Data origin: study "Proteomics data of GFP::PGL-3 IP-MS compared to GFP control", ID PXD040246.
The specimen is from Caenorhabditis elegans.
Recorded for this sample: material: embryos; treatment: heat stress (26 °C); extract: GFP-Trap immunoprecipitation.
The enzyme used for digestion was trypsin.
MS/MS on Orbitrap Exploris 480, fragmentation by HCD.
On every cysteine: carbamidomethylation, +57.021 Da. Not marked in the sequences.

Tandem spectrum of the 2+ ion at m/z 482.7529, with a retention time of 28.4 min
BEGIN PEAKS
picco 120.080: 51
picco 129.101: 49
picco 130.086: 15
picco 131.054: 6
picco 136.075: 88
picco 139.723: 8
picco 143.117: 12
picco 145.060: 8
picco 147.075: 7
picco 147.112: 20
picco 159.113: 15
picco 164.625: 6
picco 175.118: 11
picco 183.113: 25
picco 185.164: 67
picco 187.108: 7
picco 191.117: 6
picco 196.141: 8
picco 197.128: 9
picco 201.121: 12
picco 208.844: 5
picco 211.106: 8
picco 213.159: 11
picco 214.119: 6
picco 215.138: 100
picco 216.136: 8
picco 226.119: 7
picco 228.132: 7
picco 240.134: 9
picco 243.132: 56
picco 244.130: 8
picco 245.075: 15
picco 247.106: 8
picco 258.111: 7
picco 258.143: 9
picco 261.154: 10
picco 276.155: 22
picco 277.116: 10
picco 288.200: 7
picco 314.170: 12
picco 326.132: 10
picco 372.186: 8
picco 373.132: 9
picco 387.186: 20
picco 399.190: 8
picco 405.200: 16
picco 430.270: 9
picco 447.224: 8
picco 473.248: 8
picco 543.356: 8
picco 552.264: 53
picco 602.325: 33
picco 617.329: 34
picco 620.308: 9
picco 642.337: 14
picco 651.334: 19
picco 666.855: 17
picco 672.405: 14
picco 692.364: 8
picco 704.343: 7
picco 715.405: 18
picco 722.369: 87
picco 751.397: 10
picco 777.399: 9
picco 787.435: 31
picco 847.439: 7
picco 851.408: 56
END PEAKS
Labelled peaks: 120.080 immonium F, 129.101 y1-H2O, 130.086 y1-NH3, 147.112 y1, 215.138 a2, 243.132 b2, 258.143 y2-H2O, 276.155 y2, 277.116 int FE, 314.170 b3, 387.186 y3-H2O, 405.200 y3, 447.224 int EAVF, 552.264 y4, 651.334 y5, 722.369 y6, 851.408 y7
Sequence: IEAVFEEK
Reliability: 99%
Other contenders: nothing close
Mods: none; Matched intensity: 47%; Source protein: EEA1 (eea-1, G5ED80); Precursor neutral mass: 963.491 Da